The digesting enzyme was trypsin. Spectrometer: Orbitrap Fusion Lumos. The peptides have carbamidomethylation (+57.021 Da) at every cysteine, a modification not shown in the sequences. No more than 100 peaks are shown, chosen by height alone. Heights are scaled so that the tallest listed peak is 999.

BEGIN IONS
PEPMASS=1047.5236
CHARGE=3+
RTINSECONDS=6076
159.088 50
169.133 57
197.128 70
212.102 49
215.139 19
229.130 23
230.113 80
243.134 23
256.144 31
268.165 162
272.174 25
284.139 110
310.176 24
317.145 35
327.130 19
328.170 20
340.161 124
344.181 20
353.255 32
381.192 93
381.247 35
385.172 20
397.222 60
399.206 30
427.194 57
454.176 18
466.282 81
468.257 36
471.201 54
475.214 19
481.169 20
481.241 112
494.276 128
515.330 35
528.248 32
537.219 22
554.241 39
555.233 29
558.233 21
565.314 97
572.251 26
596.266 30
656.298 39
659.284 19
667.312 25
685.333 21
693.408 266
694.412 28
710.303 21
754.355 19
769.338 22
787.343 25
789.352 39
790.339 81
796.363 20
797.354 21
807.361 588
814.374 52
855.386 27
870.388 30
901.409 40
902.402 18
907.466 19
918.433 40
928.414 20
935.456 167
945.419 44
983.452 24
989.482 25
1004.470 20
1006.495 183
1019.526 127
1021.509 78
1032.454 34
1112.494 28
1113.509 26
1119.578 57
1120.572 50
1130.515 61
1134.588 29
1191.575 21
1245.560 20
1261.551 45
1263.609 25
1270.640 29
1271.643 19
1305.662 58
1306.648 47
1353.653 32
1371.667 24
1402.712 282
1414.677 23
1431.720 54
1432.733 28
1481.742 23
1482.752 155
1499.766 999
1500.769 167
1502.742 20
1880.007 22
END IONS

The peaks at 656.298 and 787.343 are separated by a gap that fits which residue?
The peaks are 131.045 apart, matching methionine (M) with residue mass 131.040.

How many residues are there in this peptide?
The peptide is 28 residues long.

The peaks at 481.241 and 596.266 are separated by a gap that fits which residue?
The two peaks differ by 115.025; this matches aspartate (D), residue mass 115.027.

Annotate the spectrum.
310.176,y2 +YK
481.241,y4 +GN
596.266,y5 +D
710.303,y6 +N
807.361,y7 +P
935.456,y8 +K
1006.495,y9 +A
1119.578,y10 +I
1305.662,y11 +W
1402.712,y12 +P
1499.766,y13 +P
1880.007,y17
230.113,b2 +TQ
317.145,b3 +S
656.298,b6 +PNQ
787.343,b7 +M
1130.515,b10 +TIE
1261.551,b11 +M
789.352,y7-18
790.339,y7-17
918.433,y8-17
1481.742,y13-18
212.102,b2-18
983.452,b9-18
1112.494,b10-18
169.133,int. PV-28
197.128,int. PV
215.139,int. TI
243.134,int. IE
256.144,int. PW-28
268.165,int. PVA
284.139,int. PW
327.130,int. PND
328.170,int. MPV
340.161,int. PNQ
344.181,int. TIE
381.192,int. PPW
381.247,int. PVAI
397.222,int. PWI
399.206,int. MPVA
427.194,int. QSPN
468.257,int. PWIA
471.201,int. PNQM
494.276,int. IPPW
565.314,int. PPWIA
572.251,int. PNQMT
685.333,int. PNQMTI
693.408,int. PPWIAK
694.412,int. PPWIAK M+1
1120.572,y10 M+1
1500.769,y13 M+1

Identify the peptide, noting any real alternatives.
TQSPNQMTIEMPVAIPPWIAKPNDGNYK
Estimated probability: 99%